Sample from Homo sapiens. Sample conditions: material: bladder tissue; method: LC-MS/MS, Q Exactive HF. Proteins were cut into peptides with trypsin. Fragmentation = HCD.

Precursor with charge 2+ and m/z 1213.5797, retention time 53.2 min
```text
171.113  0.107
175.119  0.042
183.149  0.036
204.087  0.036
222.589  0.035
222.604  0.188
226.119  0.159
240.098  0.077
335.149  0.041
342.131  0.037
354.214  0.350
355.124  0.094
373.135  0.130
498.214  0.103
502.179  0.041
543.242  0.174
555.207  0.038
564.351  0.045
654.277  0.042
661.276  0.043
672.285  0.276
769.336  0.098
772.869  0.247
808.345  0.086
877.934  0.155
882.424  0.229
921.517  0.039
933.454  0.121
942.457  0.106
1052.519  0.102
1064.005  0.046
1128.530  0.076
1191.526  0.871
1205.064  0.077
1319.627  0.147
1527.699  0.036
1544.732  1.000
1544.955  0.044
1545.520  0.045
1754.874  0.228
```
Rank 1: AVEQDEPIPQKPQSAFYYC[+57.0215]R (0.99)
Chemical formula: C108H160N28O34S | Error: +3.1 ppm | Matched intensity: 89% | Protein: Ral GTPase-activating protein subunit alpha-1 (RALGAPA1, Q6GYQ0) | Position in protein: 1747-1766 | Taxon: Homo sapiens
Interpreted peaks: 1544.732 is y12, 1191.526 is y9, 354.214 is PQK internal, 672.285 is b6, 772.869 is y12 2+, 882.424 is b8, 1754.874 is y14, 543.242 is b5, 226.119 is PQ internal, 877.934 is y14 2+, 1319.627 is y10, 373.135 is EQD internal, 933.454 is y15-H2O 2+, 171.113 is b2, 942.457 is y15 2+, 498.214 is y3, 769.336 is b7, 355.124 is EQD-H2O internal, 808.345 is y5, 1205.064 is precursor-NH3 2+, 1128.530 is y18 2+, 1064.005 is y17 2+, 564.351 is PIPQK internal, 661.276 is y4, 654.277 is b6-H2O, 175.119 is y1, 335.149 is y2, 502.179 is EQDE internal, 342.131 is DEP internal, 1527.699 is y12-NH3